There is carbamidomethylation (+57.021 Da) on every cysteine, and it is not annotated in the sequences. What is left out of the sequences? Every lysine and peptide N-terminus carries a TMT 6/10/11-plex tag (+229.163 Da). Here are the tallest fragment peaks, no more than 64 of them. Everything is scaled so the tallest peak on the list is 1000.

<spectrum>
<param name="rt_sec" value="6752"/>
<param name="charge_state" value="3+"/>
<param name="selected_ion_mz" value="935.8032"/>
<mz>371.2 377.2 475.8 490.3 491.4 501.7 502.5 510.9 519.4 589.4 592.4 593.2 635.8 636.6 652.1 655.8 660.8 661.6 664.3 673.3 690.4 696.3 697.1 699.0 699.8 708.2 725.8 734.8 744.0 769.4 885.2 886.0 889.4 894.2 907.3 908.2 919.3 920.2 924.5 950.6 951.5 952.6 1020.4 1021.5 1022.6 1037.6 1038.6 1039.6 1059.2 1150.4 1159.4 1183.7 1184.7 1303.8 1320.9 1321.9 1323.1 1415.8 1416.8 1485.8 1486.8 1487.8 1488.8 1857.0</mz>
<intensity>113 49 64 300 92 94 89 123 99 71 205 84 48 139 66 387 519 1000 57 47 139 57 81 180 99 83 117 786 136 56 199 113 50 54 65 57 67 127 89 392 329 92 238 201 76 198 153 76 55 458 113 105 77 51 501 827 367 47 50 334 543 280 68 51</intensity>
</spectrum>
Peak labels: 490.3 [y2 +NK], 589.4 [y3 +V], 690.4 [y4 +T], 950.6 [y6 +PY], 475.8 [y6^2], 1037.6 [y7 +S], 519.4 [y7^2], 1320.9 [y9 +PW], 660.8 [y9^2], 696.3 [y10^2 +A], 907.3 [b7], 1020.4 [b8 +I], 510.9 [b8^2], 1183.7 [b9 +Y], 592.4 [b9^2], 664.3 [b11^2 +SG], 708.2 [b12^2 +S], 1485.8 [b13 +A], 885.2 [b15^2 +PW], 673.3 [y4-NH3], 1303.8 [y9-NH3], 889.4 [b7-H2O], 699.0 [b12-H2O^2], 919.3 [b16-H2O^2], 491.4 [y2 13C], 1038.6 [y7 13C], 1184.7 [b9 13C]
Interpretation: NATGCSSIYSGSAPWSPYTVNK (good)
Modifications: only the fixed ones
Elemental formula: C118[13C]8H191N29[15N]2O39S
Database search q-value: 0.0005
Peptide ends: one end was not made by the enzyme
Order not fixed by the main ion series: N1-S7, S10-G11, P14-W15, P17-Y18, N21-K22

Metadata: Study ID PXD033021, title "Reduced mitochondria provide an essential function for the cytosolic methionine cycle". Sample source (organism): Paratrimastix pyriformis. The digesting enzyme was trypsin. Spectra were recorded on Orbitrap Fusion using CID fragmentation. The fragment scans are low resolution (about ±0.5 m/z).